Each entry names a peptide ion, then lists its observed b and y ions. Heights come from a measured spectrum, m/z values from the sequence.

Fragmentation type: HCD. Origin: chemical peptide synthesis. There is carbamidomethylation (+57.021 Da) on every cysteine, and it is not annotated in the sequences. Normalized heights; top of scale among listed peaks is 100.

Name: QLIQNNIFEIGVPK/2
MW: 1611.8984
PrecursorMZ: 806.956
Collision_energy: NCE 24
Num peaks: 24
147.113 3 y(1)
242.150 46 b(2)
244.166 100 y(2)
343.234 6 y(3)
355.234 26 b(3)
400.255 28 y(4)
483.293 4 b(4)
513.340 11 y(5)
597.336 2 b(5)
629.843 10 y(11)^2
642.382 7 y(6)
686.385 8 y(12)^2
711.378 1 b(6)
789.451 24 y(7)
824.462 2 b(7)
902.535 6 y(8)
1016.578 8 y(9)
1100.573 2 b(9)
1130.620 17 y(10)
1213.658 2 b(10)
1258.679 19 y(11)
1270.679 2 b(11)
1369.747 4 b(12)
1371.763 13 y(12)

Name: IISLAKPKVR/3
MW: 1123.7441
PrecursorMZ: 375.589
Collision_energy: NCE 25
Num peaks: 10
175.119 1 y(1)
227.175 6 b(2)
314.219 2 y(5)^2
349.737 6 y(6)^2
406.279 5 y(7)^2
449.795 100 y(8)^2
499.335 19 y(4)
506.337 25 y(9)^2
627.430 3 y(5)
698.467 6 y(6)

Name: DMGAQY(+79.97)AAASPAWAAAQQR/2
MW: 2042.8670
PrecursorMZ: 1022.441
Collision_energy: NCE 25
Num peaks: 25
175.119 4 y(1)
247.075 3 b(2)
303.178 4 y(2)
304.096 4 b(3)
375.133 5 b(4)
431.236 9 y(3)
502.273 13 y(4)
503.192 4 b(5)
573.310 20 y(5)
644.347 26 y(6)
746.221 16 b(6)
817.259 19 b(7)
830.427 15 y(7)
835.378 9 y(15)^2
888.296 20 b(8)
959.333 22 b(9)
964.927 3 y(18)^2
998.517 100 y(9)
1046.365 23 b(10)
1085.549 71 y(10)
1156.586 38 y(11)
1227.623 36 y(12)
1298.660 25 y(13)
1400.534 3 b(13)
1541.690 10 y(14)

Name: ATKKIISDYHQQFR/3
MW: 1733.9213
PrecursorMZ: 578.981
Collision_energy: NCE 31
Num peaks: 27
173.092 3 b(2)
175.119 6 y(1)
301.187 2 b(3)
322.187 3 y(2)
358.185 17 y(5)^2
429.282 3 b(4)
439.717 37 y(6)^2
450.246 8 y(3)
497.230 2 y(7)^2
540.747 10 y(8)^2
542.366 4 b(5)
578.305 24 y(4)
579.319 100 b(10)^2
597.289 17 y(9)^2
643.349 2 b(11)^2
653.831 18 y(10)^2
655.450 2 b(6)
707.378 1 b(12)^2
715.363 9 y(5)
717.878 23 y(11)^2
781.926 5 y(12)^2
857.509 8 b(8)
878.427 4 y(6)
993.454 2 y(7)
1020.572 2 b(9)
1080.486 6 y(8)
1193.570 3 y(9)

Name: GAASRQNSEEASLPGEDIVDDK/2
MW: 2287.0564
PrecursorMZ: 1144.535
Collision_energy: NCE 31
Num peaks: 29
147.113 10 y(1)
262.140 40 y(2)
377.167 32 y(3)
443.236 6 b(5)
476.235 28 y(4)
571.295 4 b(6)
589.319 22 y(5)
594.766 2 b(12)^2
685.338 6 b(7)
704.346 14 y(6)
833.389 2 y(7)
890.410 6 y(8)
901.412 10 b(9)
987.463 96 y(9)
1030.455 18 b(10)
1071.483 2 b(21)^2
1080.506 2 y(20)^2
1100.547 10 y(10)
1101.492 14 b(11)
1187.579 8 y(11)
1188.524 20 b(12)
1258.616 6 y(12)
1301.608 100 b(13)
1398.661 2 b(14)
1455.682 2 b(15)
1584.725 6 b(16)
1699.752 20 b(17)
1812.836 6 b(18)
1911.904 6 b(19)

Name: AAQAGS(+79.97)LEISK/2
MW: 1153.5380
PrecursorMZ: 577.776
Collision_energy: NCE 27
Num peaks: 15
143.081 41 b(2)
147.113 15 y(1)
234.145 41 y(2)
271.140 69 b(3)
342.177 25 b(4)
347.229 27 y(3)
399.199 2 b(5)
476.271 22 y(4)
506.739 42 y(9)^2
542.258 12 y(10)^2
589.356 9 y(5)
756.354 10 y(6)
813.375 45 y(7)
884.412 100 y(8)
1012.471 4 y(9)

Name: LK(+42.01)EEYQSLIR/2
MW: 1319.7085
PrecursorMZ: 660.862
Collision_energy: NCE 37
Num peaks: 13
175.119 24 y(1)
284.197 29 b(2)
288.203 6 y(2)
401.287 4 y(3)
413.239 8 b(3)
488.319 14 y(4)
542.282 2 b(4)
604.320 2 y(9)^2
616.378 12 y(5)
779.441 32 y(6)
908.484 43 y(7)
1037.526 100 y(8)
1207.632 9 y(9)